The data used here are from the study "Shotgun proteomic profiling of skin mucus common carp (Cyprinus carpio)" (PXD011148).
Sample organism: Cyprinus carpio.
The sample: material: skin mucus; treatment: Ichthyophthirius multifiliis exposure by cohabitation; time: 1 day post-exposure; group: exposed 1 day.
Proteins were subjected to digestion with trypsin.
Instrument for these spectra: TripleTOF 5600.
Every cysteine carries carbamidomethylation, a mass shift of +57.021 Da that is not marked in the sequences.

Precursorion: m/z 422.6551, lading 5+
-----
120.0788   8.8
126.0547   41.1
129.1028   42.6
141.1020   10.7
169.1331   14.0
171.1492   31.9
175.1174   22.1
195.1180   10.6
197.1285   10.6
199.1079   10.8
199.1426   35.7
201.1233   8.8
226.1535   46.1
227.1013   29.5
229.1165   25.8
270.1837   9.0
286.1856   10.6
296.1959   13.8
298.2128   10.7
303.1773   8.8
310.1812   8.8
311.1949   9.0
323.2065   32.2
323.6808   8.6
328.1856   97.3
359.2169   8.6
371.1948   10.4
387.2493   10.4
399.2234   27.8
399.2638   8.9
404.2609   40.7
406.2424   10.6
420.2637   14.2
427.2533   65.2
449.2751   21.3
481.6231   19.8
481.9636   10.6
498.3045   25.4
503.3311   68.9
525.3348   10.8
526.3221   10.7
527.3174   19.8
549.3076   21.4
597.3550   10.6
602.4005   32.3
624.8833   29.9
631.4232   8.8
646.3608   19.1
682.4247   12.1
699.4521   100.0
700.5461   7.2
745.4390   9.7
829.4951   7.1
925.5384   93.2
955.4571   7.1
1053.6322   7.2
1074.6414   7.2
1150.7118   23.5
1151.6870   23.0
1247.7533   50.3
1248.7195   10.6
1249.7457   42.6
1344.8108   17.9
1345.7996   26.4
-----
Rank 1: VVEVVAAPPPPKPEPVVTKR (confidence 0.99)
Modifications: none; Chemical formula: C98H165N25O26; Theoretical neutral mass: 2108.2358 Da; Error: +1.6 ppm; Explained intensity: 67%; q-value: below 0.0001; Protein match: IF rod domain-containing protein (LOC109047310, A0A8C2BDE3); Taxon: Cyprinus carpio; Order not fixed by the main ion series: A7-P8, P13-E14, T18-K19
Fragment assignments: 699.4521 -> y6, 328.1856 -> b3, 925.5384 -> y8, 503.3311 -> y4, 427.2533 -> b4, 1247.7533 -> y11, 226.1535 -> PK internal, 404.2609 -> y3, 199.1426 -> b2, 602.4005 -> y5, 323.2065 -> PPK internal, 171.1492 -> a2, 227.1013 -> PE internal, 399.2234 -> EVVA internal, 229.1165 -> VE internal, 1150.7118 -> y10, 175.1174 -> y1, 527.3174 -> y9 2+, 1344.8108 -> y12, 169.1331 -> PV-CO internal, 296.1959 -> PVV internal, 682.4247 -> y6-NH3, 199.1079 -> PE-CO internal, 525.3348 -> PVVTK internal, 526.3221 -> b5, 406.2424 -> y7-NH3 2+, 197.1285 -> PV internal, 286.1856 -> y2-NH3, 597.3550 -> b6, 745.4390 -> b15-H2O 2+, 201.1233 -> VT internal, 310.1812 -> b3-H2O, 1053.6322 -> y9